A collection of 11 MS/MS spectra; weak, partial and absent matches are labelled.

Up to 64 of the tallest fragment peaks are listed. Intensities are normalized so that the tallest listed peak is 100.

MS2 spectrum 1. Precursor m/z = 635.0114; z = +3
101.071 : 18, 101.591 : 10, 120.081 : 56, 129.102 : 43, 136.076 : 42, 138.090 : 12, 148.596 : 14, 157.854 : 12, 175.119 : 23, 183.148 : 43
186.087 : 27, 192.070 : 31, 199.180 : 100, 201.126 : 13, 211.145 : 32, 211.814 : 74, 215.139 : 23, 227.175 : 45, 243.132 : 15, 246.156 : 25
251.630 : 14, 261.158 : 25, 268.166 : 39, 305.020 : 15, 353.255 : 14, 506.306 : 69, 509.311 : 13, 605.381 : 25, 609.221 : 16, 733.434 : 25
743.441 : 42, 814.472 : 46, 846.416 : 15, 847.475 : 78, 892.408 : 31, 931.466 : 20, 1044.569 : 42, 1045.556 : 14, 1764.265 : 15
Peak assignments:
| m/z | ion |
|---|---|
| 246.156 | y2 +GR(me) |
| 506.306 | y4 +FL |
| 605.381 | y5 +V |
| 733.434 | y6 +Q |
| 847.475 | y8 +GG |
| 268.166 | b3 +LGP |
| 509.311 | b5 +LQ |
| 1044.569 | y10-H2O |
| 1045.556 | y10-NH3 |
| 101.071 | imm. Q |
| 120.081 | imm. F |
Suggested sequence: LGPLQFGQSQGGQVFLGR(me) - less likely, 30%

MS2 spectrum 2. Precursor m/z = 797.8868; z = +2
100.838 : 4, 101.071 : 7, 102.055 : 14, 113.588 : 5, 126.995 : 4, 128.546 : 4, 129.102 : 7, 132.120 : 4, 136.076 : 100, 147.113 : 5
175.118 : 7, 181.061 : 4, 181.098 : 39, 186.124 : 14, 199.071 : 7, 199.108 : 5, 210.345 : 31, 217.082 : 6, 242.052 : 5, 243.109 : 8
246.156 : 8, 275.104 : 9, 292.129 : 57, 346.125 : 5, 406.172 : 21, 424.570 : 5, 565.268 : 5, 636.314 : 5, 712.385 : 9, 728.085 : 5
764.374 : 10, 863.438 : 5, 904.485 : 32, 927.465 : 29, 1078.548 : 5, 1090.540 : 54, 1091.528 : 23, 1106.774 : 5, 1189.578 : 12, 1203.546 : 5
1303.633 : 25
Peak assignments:
| m/z | ion |
|---|---|
| 246.156 | y2 +GR(me) |
| 712.385 | y6 |
| 927.465 | y8 +QS |
| 1090.540 | y9 +Y |
| 1189.578 | y10 +V |
| 1303.633 | y11 +N |
| 292.129 | b2 +YQ |
| 406.172 | b3 +N |
| 275.104 | b2-NH3 |
| 243.109 | internal QN |
| 101.071 | imm. Q |
| 136.076 | imm. Y |
Suggested sequence: YQNVYQSGYFVGR(me) - about even, 60%

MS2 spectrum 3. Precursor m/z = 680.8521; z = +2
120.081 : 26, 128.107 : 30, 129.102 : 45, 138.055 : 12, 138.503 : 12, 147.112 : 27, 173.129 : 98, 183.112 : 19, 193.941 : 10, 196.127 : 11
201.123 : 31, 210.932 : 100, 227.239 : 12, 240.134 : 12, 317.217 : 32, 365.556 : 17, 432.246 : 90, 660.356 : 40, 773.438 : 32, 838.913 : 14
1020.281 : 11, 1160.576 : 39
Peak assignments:
| m/z | ion |
|---|---|
| 147.112 | y1 +K |
| 317.217 | y3 +GL |
| 432.246 | y4 +N(deam) |
| 660.356 | y6 +EV |
| 773.438 | y7 +I |
| 1160.576 | y11 |
| 201.123 | b2 +VT |
| 129.102 | y1-H2O |
| 183.112 | b2-H2O |
| 240.134 | b3-H2O |
| 173.129 | a2 |
Suggested sequence: VTGSDQIEVN(deam)GLK - almost certain, 99%
Chemical formula: C57H97N15O23
Calculated monoisotopic mass: 1359.6882 Da
Bond coverage: 6 of 12

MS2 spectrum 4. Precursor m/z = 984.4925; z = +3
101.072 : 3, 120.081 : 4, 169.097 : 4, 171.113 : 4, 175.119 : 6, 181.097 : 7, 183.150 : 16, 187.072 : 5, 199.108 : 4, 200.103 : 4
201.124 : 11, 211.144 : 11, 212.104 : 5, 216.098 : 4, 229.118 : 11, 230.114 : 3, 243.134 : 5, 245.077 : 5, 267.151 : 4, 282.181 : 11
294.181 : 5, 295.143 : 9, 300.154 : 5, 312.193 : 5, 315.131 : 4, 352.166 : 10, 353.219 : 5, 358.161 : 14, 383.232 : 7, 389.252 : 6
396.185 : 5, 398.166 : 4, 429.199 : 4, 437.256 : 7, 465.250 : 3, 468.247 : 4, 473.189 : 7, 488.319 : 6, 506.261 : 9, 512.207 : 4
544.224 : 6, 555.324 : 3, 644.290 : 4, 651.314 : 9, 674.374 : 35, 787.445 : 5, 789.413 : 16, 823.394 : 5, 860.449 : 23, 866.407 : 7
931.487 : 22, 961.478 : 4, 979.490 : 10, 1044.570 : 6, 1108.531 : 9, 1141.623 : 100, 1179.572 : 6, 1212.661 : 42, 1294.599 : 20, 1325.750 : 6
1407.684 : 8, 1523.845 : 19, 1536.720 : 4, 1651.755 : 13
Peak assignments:
| m/z | ion |
|---|---|
| 175.119 | y1 +R |
| 389.252 | y3 +TL |
| 488.319 | y4 +V |
| 789.413 | y7 +DGE |
| 860.449 | y8 +A |
| 931.487 | y9 +A |
| 1044.570 | y10 +L |
| 1141.623 | y11 +P |
| 1212.661 | y12 +A |
| 1325.750 | y13 +I |
| 1523.845 | y15 +PT |
| 429.199 | b4 |
| 169.097 | internal AP |
| 171.113 | internal PT-CO |
| 181.097 | internal PT-H2O |
| 183.150 | internal PL-CO |
| 187.072 | internal AD |
| 199.108 | internal PT |
| 200.103 | internal AQ |
| 201.124 | internal VT |
| 211.144 | internal PL |
| 212.104 | internal NP |
| 216.098 | internal TN |
| 229.118 | internal DL |
| 230.114 | internal QT |
| 243.134 | internal LE |
| 245.077 | internal ED |
| 282.181 | internal IAP |
| 294.181 | internal PTI-H2O |
| 300.154 | internal ADL |
| 312.193 | internal PTI |
| 315.131 | internal DAQ |
| 353.219 | internal APLA |
| 358.161 | internal DLE |
| 383.232 | internal PTIA |
| 468.247 | internal PLAAD |
| 473.189 | internal DLED |
| 101.072 | imm. Q |
Suggested sequence: EADLEDIIDAQTNPTIAPLAADGEVTLR - highly likely, 90%
Chemical formula: C126H207N33O48
Calculated monoisotopic mass: 2950.4771 Da
Bond coverage: 12 of 27

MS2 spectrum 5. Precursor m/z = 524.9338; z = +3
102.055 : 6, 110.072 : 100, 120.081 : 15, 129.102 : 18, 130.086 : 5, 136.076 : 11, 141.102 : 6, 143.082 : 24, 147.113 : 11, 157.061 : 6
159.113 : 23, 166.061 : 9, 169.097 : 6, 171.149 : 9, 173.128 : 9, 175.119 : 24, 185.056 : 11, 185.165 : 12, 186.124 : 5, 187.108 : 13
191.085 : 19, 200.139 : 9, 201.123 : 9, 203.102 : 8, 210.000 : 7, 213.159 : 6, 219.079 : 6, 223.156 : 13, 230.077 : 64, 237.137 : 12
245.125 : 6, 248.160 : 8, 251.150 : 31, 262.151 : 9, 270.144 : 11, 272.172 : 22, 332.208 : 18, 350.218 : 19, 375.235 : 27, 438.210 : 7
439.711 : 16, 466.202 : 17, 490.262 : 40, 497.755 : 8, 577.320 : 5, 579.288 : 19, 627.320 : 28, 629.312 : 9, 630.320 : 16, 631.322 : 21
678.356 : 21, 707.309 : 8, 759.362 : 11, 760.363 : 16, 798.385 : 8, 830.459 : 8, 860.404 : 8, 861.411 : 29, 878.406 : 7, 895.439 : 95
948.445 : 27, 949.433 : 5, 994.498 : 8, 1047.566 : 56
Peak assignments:
| m/z | ion |
|---|---|
| 175.119 | y1 +R |
| 262.151 | y2 +S |
| 375.235 | y3 +I |
| 490.262 | y4 +D |
| 627.320 | y5 +H |
| 798.385 | y7 +GN |
| 895.439 | y8 +P |
| 994.498 | y9 +V |
| 497.755 | y9²⁺ |
| 230.077 | b2 +N(deam)N |
| 466.202 | b4 +VH |
| 579.288 | b5 +L |
| 678.356 | b6 +V |
| 245.125 | y2-NH3 |
| 878.406 | y8-NH3 |
| 439.711 | y8-NH3²⁺ |
| 438.210 | a4 |
| 173.128 | internal IS-CO |
| 185.165 | internal LV-CO |
| 201.123 | internal IS |
| 213.159 | internal LV |
| 223.156 | internal HL-CO |
| 237.137 | internal VH |
| 251.150 | internal HL |
| 350.218 | internal VHL |
| 110.072 | imm. H |
Suggested sequence: N(deam)NVHLVPGNHDISR - about even, 50%; or NN(deam)VHLVPGNHDISR - about even, 45%

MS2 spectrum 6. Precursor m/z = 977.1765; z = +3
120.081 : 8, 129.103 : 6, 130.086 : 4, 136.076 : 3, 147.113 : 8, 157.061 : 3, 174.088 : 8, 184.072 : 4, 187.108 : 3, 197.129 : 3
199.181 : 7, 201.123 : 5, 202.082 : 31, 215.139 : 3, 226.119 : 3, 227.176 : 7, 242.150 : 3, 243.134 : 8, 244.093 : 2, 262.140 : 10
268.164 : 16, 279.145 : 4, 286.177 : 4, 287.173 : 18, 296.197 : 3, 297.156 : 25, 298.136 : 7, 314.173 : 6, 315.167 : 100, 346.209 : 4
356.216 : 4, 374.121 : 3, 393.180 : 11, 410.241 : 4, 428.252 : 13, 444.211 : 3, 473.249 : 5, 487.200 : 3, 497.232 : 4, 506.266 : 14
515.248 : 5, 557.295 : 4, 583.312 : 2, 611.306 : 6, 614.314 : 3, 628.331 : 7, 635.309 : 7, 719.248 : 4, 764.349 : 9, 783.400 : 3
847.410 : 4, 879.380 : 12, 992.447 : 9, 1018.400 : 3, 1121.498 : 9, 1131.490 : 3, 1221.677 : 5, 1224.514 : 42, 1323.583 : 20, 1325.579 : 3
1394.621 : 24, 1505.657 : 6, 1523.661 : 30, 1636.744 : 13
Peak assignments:
| m/z | ion |
|---|---|
| 147.113 | y1 +K |
| 262.140 | y2 +D |
| 393.180 | y3 +M |
| 506.266 | y4 +L |
| 129.103 | y1-H2O |
| 130.086 | y1-NH3 |
| 120.081 | imm. F |
| 136.076 | imm. Y |
Suggested sequence: QYVTIVPDYPKEGVQFKDITTLMDK via the M+1 peak - about even, 50%; or DIAEKAGVSVTTVSRVINNHPYVSEDK via the M+1 peak - less likely, 10%

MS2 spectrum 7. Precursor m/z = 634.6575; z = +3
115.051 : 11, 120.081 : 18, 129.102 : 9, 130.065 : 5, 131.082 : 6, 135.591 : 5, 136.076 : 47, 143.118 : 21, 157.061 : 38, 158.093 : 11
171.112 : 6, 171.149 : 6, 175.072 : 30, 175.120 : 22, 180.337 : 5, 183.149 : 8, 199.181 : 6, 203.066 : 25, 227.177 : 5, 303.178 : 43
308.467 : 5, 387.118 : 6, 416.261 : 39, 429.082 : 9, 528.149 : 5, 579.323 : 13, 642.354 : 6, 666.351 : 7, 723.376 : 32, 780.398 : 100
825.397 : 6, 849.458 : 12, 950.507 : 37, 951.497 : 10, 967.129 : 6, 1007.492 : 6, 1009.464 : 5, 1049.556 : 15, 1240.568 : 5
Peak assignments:
| m/z | ion |
|---|---|
| 175.120 | y1 +R |
| 303.178 | y3 +GA |
| 416.261 | y4 +L |
| 579.323 | y5 +Y |
| 666.351 | y6 +S |
| 723.376 | y7 +G |
| 780.398 | y8 +G |
| 950.507 | y10 +GI |
| 1049.556 | y11 +V |
| 203.066 | b2 +SD |
| 429.082 | b4 +SD(al) |
| 528.149 | b5 +V |
| 1009.464 | b10 |
| 158.093 | y1-NH3 |
| 175.072 | a2 |
| 115.051 | internal GG |
| 143.118 | internal GI-CO |
| 171.112 | internal GI |
| 199.181 | internal LL-CO |
| 227.177 | internal LL |
| 136.076 | imm. Y |
Suggested sequence: SDSDVLLVVGIGGSYLGAR and an aluminium ion in place of three protons (+23.958 Da), position not fixed by the fragments - highly likely, 90%

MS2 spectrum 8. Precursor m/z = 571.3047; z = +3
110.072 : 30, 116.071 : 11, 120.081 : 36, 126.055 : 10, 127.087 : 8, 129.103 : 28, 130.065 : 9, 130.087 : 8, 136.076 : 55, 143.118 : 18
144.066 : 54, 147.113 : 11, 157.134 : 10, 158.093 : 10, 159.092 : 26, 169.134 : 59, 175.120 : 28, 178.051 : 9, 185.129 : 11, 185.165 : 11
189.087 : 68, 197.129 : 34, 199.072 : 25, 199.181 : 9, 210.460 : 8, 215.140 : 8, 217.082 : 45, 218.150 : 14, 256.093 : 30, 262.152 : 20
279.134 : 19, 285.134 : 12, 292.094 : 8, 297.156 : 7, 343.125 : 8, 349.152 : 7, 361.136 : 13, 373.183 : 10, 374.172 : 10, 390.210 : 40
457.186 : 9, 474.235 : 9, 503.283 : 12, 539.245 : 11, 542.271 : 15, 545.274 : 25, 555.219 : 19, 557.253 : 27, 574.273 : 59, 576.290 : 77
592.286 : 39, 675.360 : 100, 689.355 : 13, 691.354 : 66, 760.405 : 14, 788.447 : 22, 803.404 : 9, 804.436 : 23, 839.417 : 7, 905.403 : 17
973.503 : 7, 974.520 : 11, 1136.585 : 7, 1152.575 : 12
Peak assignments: -
Suggested sequence: unassigned

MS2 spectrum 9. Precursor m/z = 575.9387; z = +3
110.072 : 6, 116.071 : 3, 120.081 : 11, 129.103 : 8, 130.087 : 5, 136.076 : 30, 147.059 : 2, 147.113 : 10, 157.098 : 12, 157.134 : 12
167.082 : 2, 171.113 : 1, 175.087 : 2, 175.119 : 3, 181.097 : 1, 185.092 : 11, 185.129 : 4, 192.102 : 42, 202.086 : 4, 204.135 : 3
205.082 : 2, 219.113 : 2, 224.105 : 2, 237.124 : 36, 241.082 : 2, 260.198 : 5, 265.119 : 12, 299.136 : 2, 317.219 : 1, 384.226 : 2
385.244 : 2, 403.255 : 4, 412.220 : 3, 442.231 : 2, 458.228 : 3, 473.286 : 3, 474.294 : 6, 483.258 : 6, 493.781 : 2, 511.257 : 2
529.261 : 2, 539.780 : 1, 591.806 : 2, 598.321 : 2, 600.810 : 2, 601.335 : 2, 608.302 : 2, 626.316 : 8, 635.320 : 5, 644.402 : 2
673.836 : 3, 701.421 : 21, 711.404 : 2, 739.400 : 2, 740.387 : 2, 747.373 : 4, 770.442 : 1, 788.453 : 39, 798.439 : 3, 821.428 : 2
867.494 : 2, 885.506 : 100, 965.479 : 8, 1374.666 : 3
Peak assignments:
| m/z | ion |
|---|---|
| 205.082 | y2 +AD |
| 219.113 | b2 +FA |
| 458.228 | b8²⁺ |
| 600.810 | b11²⁺ +IAT |
| 1374.666 | b12 +C[+71.0371] |
| 591.806 | b11-H2O²⁺ |
| 120.081 | imm. F |
Suggested sequence: FADRRPGDIATC[+71.0371]FAD - about even, 55%

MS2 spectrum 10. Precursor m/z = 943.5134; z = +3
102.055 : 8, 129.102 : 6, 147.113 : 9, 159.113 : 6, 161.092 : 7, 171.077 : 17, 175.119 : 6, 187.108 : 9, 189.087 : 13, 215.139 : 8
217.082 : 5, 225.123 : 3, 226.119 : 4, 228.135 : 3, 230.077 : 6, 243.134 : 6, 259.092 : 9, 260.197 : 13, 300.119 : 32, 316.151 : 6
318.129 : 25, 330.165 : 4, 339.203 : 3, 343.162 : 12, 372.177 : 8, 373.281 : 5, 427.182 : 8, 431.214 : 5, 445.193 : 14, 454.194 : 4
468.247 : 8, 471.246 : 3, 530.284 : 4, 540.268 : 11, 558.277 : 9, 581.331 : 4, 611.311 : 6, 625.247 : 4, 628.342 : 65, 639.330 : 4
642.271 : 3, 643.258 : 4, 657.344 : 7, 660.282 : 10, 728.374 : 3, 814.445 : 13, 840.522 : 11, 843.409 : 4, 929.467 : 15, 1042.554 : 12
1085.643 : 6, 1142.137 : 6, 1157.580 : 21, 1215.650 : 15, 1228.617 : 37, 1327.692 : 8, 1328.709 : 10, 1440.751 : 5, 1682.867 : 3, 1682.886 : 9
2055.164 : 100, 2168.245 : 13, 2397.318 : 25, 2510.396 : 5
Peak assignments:
| m/z | ion |
|---|---|
| 147.113 | y1 +K |
| 260.197 | y2 +L |
| 373.281 | y3 +I |
| 840.522 | y7 |
| 2055.164 | y17 |
| 2168.245 | y18 +I |
| 1142.137 | y19²⁺ +D |
| 2397.318 | y20 +N |
| 2510.396 | y21 +L |
| 189.087 | b2 +TS |
| 318.129 | b3 +E |
| 431.214 | b4 +L |
| 660.282 | b6 +ND |
| 129.102 | y1-H2O |
| 171.077 | b2-H2O |
| 300.119 | b3-H2O |
| 642.271 | b6-H2O |
| 643.258 | b6-NH3 |
| 161.092 | a2 |
| 215.139 | internal EL-CO |
| 217.082 | internal SE |
| 225.123 | internal EL-H2O |
| 226.119 | internal PQ |
| 228.135 | internal LN |
| 230.077 | internal ND |
| 243.134 | internal EL |
| 330.165 | internal SEL |
| 339.203 | internal PQL |
| 343.162 | internal LND |
| 468.247 | internal PQLE |
| 581.331 | internal PQLEI |
| 102.055 | imm. E |
Suggested sequence: TSELNDIPENFIVRPYVPQLEILK via the M+1 peak - highly likely, 90%
Chemical formula: C130H207N31O39
Calculated monoisotopic mass: 2826.5167 Da
Bond coverage: 10 of 23

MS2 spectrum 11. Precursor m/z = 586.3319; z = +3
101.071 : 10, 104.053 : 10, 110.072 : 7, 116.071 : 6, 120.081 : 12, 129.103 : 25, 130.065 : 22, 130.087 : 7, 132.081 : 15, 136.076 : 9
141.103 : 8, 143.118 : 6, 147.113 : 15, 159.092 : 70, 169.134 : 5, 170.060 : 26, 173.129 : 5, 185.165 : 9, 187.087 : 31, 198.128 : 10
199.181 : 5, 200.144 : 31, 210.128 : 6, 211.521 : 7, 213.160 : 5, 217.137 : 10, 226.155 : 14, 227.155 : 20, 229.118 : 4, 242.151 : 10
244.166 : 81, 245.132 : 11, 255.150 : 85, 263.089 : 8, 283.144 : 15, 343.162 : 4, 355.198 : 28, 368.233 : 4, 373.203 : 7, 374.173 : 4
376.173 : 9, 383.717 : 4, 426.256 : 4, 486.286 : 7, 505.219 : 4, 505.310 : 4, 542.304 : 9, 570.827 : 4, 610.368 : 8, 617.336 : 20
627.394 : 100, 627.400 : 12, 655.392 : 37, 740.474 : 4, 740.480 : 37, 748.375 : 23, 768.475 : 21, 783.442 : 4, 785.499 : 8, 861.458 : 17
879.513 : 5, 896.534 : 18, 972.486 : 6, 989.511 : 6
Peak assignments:
| m/z | ion |
|---|---|
| 147.113 | y1 +K |
| 244.166 | y2 +P |
| 373.203 | y3 +E |
| 486.286 | y4 +I |
| 617.336 | y5 +M |
| 748.375 | y6 +M |
| 861.458 | y7 +L |
| 989.511 | y8 +Q |
| 542.304 | b4 |
| 655.392 | b5 +I |
| 768.475 | b6 +L |
| 896.534 | b7 +Q |
| 505.310 | b8²⁺ +L |
| 570.827 | b9²⁺ +M |
| 129.103 | y1-H2O |
| 130.087 | y1-NH3 |
| 226.155 | y2-H2O |
| 355.198 | y3-H2O |
| 972.486 | y8-NH3 |
| 879.513 | b7-NH3 |
| 627.394 | a5 |
| 740.480 | a6 |
| 374.173 | internal MIE |
| 376.173 | internal LMM |
| 505.219 | internal MMIE |
| 101.071 | imm. Q |
| 104.053 | imm. M |
Suggested sequence: KRNE(me)ILQLMMIEPK - about even, 40%; or KR(me)NEILQLMMIEPK - less likely, 35%; or K(me)RNEILQLMMIEPK - less likely, 10%

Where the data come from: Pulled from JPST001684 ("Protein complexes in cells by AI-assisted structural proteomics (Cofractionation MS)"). Species: Bacillus subtilis subsp. subtilis str. 168. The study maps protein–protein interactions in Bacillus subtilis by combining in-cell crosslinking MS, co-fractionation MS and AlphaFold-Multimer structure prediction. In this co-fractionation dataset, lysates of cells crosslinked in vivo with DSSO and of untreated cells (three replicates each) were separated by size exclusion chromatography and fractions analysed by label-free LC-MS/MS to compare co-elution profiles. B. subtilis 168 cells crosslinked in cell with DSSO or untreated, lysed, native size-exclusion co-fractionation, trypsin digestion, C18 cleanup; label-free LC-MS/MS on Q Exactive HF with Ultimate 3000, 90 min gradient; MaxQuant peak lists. Proteins were subjected to digestion with trypsin.